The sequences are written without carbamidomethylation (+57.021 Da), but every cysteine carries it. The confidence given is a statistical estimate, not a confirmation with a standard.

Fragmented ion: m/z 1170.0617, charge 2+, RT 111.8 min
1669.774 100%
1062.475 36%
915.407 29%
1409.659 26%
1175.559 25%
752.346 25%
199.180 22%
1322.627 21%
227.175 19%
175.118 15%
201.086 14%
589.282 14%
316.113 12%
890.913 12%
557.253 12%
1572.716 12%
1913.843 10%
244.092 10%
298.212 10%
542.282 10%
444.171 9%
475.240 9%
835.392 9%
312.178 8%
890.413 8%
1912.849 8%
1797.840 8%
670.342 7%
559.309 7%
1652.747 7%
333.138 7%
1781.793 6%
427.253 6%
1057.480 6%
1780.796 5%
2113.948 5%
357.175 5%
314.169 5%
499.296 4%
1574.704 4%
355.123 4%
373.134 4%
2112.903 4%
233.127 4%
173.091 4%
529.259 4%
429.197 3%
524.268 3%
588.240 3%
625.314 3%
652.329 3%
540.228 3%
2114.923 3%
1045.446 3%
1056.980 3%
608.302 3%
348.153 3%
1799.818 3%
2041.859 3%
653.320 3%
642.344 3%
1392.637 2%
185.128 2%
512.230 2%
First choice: LIAEDQPYSFLFYYNYHR, probability 99%
Mods: none; Chemical formula: C113H151N25O30; Calculated mass: 2338.1059 Da; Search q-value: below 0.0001; From protein: AppA (BATR1942_03325, A0ABM5LVI0); Location: 497-514; Order not shown by the fragments: none
Peak identities: 1669.77: y12, 1062.48: y7, 915.41: y6, 1409.66: y10, 1175.56: y8, 752.35: y5, 199.18: a2, 1322.63: y9, 227.18: b2, 175.12: y1, 201.09: int. AE, 589.28: y4, 316.11: int. AED, 890.91: y13-NH3++, 1572.72: y11, 1913.84: y14 M+1, 244.09: int. DQ, 298.21: b3, 542.28: b5, 444.17: int. AEDQ, 475.24: y3, 835.39: y12++, 312.18: y2, 890.41: y13-H2O++, 1912.85: y14, 1797.84: y13, 670.34: b6, 1652.75: y12-NH3, 1781.79: y13-NH3 M+1, 427.25: b4, 1057.48: y16++ M+1, 1780.80: y13-NH3, 314.17: int. IAE, 355.12: int. EDQ-H2O, 373.13: int. EDQ, 173.09: int. AE-CO, 429.20: int. IAED, 524.27: b5-H2O, 588.24: int. FYYN, 652.33: b6-H2O, 1045.45: y7-NH3, 1056.98: y16++, 608.30: int. PYSFL, 348.15: int. PYS, 642.34: a6, 1392.64: y10-NH3, 185.13: int. IA

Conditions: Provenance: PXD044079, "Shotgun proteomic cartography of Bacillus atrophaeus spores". Derived from Bacillus atrophaeus ATCC 9372. Experimental condition: strain: ATCC 9372; material: spores; extract: SDS-PAGE single band, trypsin digest. Proteins were subjected to digestion with trypsin. Instrument used: Q Exactive HF.